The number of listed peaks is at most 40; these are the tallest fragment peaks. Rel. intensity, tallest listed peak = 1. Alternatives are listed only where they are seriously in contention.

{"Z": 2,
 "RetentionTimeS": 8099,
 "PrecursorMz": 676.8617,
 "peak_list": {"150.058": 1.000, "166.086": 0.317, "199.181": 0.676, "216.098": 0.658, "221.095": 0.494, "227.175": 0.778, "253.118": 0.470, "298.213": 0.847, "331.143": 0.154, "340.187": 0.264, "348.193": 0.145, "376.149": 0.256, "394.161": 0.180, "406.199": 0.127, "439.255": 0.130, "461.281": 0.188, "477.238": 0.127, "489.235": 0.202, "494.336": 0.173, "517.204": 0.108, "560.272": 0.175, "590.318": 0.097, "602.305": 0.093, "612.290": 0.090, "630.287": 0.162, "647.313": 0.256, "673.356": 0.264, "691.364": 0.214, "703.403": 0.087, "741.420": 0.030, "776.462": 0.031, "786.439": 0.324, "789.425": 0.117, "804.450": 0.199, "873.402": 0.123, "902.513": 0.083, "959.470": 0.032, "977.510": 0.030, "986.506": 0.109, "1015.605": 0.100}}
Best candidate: LLALYETISQAM (prob. 99%)
Mods: none | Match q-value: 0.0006 | Observed mass: 1351.709 Da | Order taken from the database: L4-E6, I8-Q10
Peak assignments:
y1 150.06
y2 221.10
b2 227.18
b3 298.21
b6 703.40
b7 804.45
y3-H2O 331.14
b7-H2O 786.44
a2 199.18
int(SQ) 216.10
int(ALY) 348.19
int(YET-H2O) 376.15
int(YET) 394.16
int(LYE) 406.20
int(ALYE) 477.24

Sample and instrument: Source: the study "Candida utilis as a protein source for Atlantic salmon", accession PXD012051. The sample was prepared from Salmo salar. Conditions of this sample: material: blood plasma. Protease: trypsin. The peptides were measured on Q Exactive.